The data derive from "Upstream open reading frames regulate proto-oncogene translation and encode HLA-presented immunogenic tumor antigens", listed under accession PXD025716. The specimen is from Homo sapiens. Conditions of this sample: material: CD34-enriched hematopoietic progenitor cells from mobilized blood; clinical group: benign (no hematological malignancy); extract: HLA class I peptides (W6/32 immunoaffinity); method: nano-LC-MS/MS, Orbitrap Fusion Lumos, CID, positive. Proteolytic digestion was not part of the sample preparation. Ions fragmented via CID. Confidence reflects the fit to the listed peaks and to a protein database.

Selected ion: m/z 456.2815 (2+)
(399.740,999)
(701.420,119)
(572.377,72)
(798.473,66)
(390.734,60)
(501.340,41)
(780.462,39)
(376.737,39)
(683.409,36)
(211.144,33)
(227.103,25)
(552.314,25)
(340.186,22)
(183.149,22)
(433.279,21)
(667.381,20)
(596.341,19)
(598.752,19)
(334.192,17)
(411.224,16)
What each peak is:
y(5)	501.340
y(6)	572.377
y(7)	701.420
y(8)	798.473
y(8)++	399.740
b(2)	211.144
b(3)	340.186
b(4)	411.224
b(6)	596.341
b(7)	667.381
b(7)++	334.192
b(8)	780.462
b(8)++	390.734
y(7)-H2O	683.409
a(2)	183.149
PE internal	227.103
Leading candidate: IPEAGKALL, 99%
PTMs: none
Elemental formula: C42H74N10O12
Monoisotopic mass: 910.5488 Da
Precursor mass error: -0.4 ppm
Matched intensity: 94%
Bond coverage: 7 of 8
Taxon: Homo sapiens